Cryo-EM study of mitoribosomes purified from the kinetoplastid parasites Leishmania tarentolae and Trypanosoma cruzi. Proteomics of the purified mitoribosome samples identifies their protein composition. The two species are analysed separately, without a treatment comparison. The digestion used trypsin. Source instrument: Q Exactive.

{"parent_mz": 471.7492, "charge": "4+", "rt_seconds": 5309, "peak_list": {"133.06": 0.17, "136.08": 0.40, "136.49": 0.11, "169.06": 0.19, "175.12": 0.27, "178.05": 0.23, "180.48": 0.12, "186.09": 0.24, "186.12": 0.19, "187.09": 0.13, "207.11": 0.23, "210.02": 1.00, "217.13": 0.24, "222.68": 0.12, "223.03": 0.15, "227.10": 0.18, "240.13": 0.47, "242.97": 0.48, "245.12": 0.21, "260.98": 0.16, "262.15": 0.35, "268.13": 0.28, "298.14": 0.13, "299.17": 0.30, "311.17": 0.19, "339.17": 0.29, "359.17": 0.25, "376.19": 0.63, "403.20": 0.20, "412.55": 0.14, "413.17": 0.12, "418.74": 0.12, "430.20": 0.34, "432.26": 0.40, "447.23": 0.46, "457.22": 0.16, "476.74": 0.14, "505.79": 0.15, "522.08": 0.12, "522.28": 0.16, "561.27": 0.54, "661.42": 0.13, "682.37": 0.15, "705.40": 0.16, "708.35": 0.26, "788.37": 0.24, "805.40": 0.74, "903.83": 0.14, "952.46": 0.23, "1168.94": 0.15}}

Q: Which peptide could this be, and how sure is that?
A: EGVAYKVGKFPFNANSR (confidence 0.99)

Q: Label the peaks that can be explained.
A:
imm. Y	136.08
b2-H2O	169.06
y1	175.12
internal-NA	186.09
internal-GK	186.12
y2-NH3	245.12
y2	262.15
b3-H2O	268.13
b4-H2O	339.17
y3-NH3	359.17
y3	376.19
y7^2	403.20
internal-VGKF	432.26
y4	447.23
y8^2	476.74
y5	561.27
y6	708.35
y7-NH3	788.37
y7	805.40
y8	952.46

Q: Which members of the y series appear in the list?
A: y1, y2, y3, y4, y5, y6, y7 and y8.

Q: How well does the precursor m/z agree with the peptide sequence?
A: From the calculated m/z, 471.7495, an error of -0.7 ppm follows.